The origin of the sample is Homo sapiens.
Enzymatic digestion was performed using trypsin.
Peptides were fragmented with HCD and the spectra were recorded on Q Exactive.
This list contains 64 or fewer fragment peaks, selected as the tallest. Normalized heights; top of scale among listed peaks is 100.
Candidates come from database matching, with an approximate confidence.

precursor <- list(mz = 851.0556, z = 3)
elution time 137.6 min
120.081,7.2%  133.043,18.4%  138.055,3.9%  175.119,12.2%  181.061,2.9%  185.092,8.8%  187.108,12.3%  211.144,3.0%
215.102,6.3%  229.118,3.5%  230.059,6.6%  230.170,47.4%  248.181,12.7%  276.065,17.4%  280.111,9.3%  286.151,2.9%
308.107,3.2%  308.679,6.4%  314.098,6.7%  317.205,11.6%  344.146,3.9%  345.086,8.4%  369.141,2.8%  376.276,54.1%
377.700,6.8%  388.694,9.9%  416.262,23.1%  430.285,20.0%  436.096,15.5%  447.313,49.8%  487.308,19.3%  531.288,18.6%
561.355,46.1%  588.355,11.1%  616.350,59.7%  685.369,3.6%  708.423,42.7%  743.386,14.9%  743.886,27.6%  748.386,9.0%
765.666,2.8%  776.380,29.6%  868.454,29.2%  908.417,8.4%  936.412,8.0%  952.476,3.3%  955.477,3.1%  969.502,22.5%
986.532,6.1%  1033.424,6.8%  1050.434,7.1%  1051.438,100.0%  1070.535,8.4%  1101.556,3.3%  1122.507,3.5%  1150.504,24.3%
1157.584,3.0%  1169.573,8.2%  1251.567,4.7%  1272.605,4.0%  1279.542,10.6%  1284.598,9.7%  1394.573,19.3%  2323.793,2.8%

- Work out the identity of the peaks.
  120.081 F immonium; 133.043 C(cam) immonium; 187.108 internal-DV-CO; 215.102 internal-DV; 229.118 internal-VE; 230.170 whole tag; 276.065 internal-C(cam)D; 280.111 internal-C(cam)F-CO; 308.107 internal-C(cam)F; 317.205 b(1); 344.146 internal-DVE; 376.276 y(1); 430.285 b(2); 436.096 internal-C(cam)C(cam)D; 447.313 y(2); 487.308 b(3); 561.355 y(3); 588.355 a(4); 616.350 b(4); 708.423 y(4); 748.386 a(5); 776.380 b(5); 868.454 y(5); 908.417 a(6); 936.412 b(6); 952.476 y(6)-NH3; 969.502 y(6); 1033.424 b(7)-H2O; 1051.438 b(7); 1122.507 a(8); 1150.504 b(8); 1157.584 y(8); 1272.605 y(9); 1279.542 b(9); 1394.573 b(10)

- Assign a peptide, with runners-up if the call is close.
  - (tmt)-SLGEC(cam)C(cam)DVEDSTTC(cam)FNAK(tmt)	0.99

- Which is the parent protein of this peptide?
  Vitamin D-binding protein (GC, P02774), residues 371 to 388.

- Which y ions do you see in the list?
  y1, y2, y3, y4, y5, y6, y8 and y9.

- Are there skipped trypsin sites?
  No, none.

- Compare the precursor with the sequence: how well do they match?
  The theoretical value, m/z 851.0554, yields a relative error of +0.3 ppm.